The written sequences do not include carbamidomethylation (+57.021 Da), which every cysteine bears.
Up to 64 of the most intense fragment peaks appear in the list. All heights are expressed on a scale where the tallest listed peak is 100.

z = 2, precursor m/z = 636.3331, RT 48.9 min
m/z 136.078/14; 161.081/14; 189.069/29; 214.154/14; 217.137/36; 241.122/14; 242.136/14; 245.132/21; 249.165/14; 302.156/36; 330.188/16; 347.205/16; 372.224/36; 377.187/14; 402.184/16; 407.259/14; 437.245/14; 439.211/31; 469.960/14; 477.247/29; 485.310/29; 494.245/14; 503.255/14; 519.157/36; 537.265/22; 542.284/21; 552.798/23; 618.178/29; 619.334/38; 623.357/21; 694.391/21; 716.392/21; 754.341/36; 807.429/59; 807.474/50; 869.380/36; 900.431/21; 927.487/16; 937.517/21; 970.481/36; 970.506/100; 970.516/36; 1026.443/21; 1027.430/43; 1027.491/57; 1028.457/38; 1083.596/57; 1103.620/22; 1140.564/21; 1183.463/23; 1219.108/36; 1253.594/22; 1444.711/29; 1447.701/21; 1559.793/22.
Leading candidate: GMIYNAHLGPAK
Posterior probability: 0.90
PTMs: none; Formula: C57H90N16O15S; Theoretical neutral mass: 1270.6492 Da; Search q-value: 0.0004; Protein: Myoferlin (D915_000973, A0A4E0RXP6); Measured neutral mass: 1270.652 Da; Residues whose order the peaks leave open: G1-M2, Y4-N5, A6-H7, G9-K12
Annotation: immonium Y 136.078, b2 189.069, b3 302.156, y7²⁺ 347.205, y4 372.224, y9-NH3²⁺ 477.247, y5 485.310, b8 900.431, y9 970.506, y10 1083.596

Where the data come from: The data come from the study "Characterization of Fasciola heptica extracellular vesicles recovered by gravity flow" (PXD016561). The sample derives from Fasciola hepatica. The sample: material: extracellular vesicles from excretory-secretory products; time: adult stage, 5 h culture; extract: gravity flow dialysis isolation. The digestion used trypsin.